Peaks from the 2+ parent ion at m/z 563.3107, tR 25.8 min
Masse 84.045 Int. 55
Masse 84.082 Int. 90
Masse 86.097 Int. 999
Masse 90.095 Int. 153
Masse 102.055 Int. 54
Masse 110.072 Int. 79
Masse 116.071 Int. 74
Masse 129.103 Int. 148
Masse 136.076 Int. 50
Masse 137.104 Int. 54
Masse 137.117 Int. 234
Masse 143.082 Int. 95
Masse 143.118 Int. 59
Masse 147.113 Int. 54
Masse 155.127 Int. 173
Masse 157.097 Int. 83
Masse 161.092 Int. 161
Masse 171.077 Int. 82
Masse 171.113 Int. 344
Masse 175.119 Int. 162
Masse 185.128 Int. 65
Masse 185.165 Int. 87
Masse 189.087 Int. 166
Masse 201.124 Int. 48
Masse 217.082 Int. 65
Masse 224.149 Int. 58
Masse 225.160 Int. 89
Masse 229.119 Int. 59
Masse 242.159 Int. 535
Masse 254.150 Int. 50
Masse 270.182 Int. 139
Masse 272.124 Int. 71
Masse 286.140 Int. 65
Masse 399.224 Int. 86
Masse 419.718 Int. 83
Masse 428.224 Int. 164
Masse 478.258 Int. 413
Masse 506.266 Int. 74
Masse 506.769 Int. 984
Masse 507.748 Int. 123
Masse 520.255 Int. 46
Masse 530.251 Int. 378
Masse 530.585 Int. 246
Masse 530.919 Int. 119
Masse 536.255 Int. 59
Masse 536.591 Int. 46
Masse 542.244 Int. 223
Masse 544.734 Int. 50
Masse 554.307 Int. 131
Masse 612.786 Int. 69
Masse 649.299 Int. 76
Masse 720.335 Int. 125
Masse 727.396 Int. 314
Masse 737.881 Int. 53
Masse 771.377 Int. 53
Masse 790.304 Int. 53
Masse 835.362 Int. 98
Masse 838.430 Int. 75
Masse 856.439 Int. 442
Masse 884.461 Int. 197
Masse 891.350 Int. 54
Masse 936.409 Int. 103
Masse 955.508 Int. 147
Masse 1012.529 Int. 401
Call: IGVEYK[Label:13C(6)15N(2)]GESK[Label:13C(6)15N(2)] 99%
Chemical formula: C37[13C]12H80N8[15N]4O17
Backbone bonds with an ion: 7 of 9
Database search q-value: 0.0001
Stretches of unproven order: Y5-K6, G7-E8
Ions assigned:
m/z 84.045: immonium E-H2O
m/z 86.097: immonium L/I
m/z 102.055: immonium E
m/z 129.103: internal GV-CO
m/z 136.076: immonium Y
m/z 137.117: y1-H2O
m/z 143.118: a2
m/z 155.127: y1
m/z 157.097: internal GV
m/z 171.113: b2
m/z 189.087: internal ES-CO
m/z 201.124: internal VE-CO
m/z 217.082: internal ES
m/z 224.149: y2-H2O
m/z 229.119: internal VE
m/z 242.159: y2
m/z 270.182: b3
m/z 286.140: internal GVE
m/z 399.224: b4
m/z 419.718: y7-H2O++
m/z 428.224: y4
m/z 478.258: y8++
m/z 506.769: y9++
m/z 554.307: prec-H2O++
m/z 727.396: y6
m/z 838.430: y7-H2O
m/z 856.439: y7
m/z 884.461: b8
m/z 955.508: y8
m/z 1012.529: y9

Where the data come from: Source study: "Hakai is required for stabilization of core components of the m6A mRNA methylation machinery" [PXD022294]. Sample from Drosophila melanogaster. Conditions of this sample: strain: S2R+; material: cells; silac mix: Hakai knockdown (heavy) vs lacZ control knockdown (light), forward. Protein digestion was performed with trypsin. Spectra were acquired by HCD fragmentation; the instrument was Q Exactive Plus.